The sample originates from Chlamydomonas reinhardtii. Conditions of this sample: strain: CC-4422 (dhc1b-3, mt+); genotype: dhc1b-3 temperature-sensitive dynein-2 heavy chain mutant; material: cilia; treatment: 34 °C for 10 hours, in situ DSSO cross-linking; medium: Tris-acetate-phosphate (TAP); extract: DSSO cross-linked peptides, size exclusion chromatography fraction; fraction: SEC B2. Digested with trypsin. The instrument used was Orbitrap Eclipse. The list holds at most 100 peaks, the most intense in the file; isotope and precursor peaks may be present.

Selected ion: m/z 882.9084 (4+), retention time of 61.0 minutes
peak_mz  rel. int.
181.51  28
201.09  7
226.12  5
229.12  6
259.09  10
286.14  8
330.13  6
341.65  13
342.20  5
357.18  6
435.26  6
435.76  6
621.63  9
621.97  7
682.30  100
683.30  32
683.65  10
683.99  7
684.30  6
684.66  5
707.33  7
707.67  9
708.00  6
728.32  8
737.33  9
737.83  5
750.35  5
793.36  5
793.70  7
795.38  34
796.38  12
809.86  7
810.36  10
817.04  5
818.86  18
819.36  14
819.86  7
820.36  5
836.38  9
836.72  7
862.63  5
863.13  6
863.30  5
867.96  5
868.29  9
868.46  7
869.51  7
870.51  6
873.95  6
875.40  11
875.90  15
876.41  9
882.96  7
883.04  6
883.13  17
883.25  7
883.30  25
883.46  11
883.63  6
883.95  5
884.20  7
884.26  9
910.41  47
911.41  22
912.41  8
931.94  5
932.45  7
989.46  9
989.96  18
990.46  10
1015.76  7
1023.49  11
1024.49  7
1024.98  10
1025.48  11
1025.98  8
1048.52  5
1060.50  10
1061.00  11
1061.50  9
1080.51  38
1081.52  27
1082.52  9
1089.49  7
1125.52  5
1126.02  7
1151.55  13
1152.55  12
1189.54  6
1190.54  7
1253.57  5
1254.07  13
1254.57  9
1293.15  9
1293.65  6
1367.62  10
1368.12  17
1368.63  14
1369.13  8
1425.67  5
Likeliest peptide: TPSGDKTIEC(cam)PADTYILDAAEEAGLDLPYSC(cam)R
Probability correct: 98%
Formula: C150H234N38O56S2
Calculated monoisotopic mass: 3527.6072 Da
Share of listed intensity explained: 68%
Cleavages seen: 15 of 31
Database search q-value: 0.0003
Precursor neutral mass: 3527.604 Da
Ions assigned:
201.09 → int. AE
229.12 → int. LD
259.09 → int. EE
286.14 → b3+
330.13 → int. AEE
341.65 → y5++
342.20 → int. ILD
357.18 → int. AGLD
682.30 → y5+
683.30 → y5+ isotope
684.30 → y5+ 2nd isotope
728.32 → b14-H2O++
737.33 → b14++
737.83 → b14++ isotope
795.38 → y6+
796.38 → y6+ isotope
809.86 → b15-H2O++
810.36 → b15-H2O++ isotope
818.86 → b15++
819.36 → b15++ isotope
819.86 → b15++ 2nd isotope
820.36 → b15++ 3rd isotope
875.40 → b16++
875.90 → b16++ isotope
876.41 → b16++ 2nd isotope
910.41 → y7+
911.41 → y7+ isotope
912.41 → y7+ 2nd isotope
931.94 → b17++
932.45 → b17++ isotope
989.46 → b18++
989.96 → b18++ isotope
990.46 → b18++ 2nd isotope
1023.49 → y8+
1024.49 → y8+ isotope
1024.98 → b19++
1025.48 → b19++ isotope
1025.98 → b19++ 2nd isotope
1060.50 → b20++
1061.00 → b20++ isotope
1061.50 → a10+
1080.51 → y9+
1081.52 → y9+ isotope
1082.52 → y9+ 2nd isotope
1089.49 → b10+
1151.55 → y10+
1152.55 → y10+ isotope
1189.54 → b22++
1253.57 → b24++
1254.07 → b24++ isotope
1254.57 → b24++ 2nd isotope
1367.62 → b26++
1368.12 → b26++ isotope
1368.63 → b26++ 2nd isotope
1369.13 → b26++ 3rd isotope